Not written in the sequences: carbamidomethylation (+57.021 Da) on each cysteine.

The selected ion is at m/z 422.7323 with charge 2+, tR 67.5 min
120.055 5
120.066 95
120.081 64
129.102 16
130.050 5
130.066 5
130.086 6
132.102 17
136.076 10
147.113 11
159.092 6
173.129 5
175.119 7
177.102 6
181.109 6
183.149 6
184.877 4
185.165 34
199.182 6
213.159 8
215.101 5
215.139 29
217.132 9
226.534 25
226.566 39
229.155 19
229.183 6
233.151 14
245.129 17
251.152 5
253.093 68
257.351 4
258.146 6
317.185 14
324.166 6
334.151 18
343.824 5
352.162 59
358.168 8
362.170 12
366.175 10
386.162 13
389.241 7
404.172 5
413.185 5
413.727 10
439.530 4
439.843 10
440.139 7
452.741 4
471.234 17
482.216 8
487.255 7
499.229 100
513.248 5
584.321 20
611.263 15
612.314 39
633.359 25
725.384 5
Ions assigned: 120.07: y1+ +T, 233.15: y2+ +L, 253.09: b2+ +HD, 352.16: b3+ +V, 499.23: b4+ +F, 612.31: b5+ +I, 215.14: y2-H2O+, 334.15: b3-H2O+, 324.17: a3+, 471.23: a4+, 584.32: a5+, 413.73: precursor-H2O++, 215.10: internal DV, 362.17: internal DVF, 120.08: Imm-F
First choice: HDVFILT (confidence 0.95)
Chemical formula: C40H61N9O11
Calculated monoisotopic mass: 843.4491 Da
Share of listed intensity explained: 55%
Cleavages seen: 5 of 6
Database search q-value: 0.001
Source protein: Alanine--glyoxylate aminotransferase family protein (CBS1_01050, A0ABX5QQ07)
Neutral mass: 843.450 Da
Order taken from the database: H1-D2

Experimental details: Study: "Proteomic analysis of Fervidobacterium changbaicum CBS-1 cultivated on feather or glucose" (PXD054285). Sample source (organism): Fervidobacterium changbaicum. Recorded for this sample: strain: CBS-1; genome: CP026721. Proteolysis was carried out with trypsin. Data acquired on Orbitrap Exploris 480.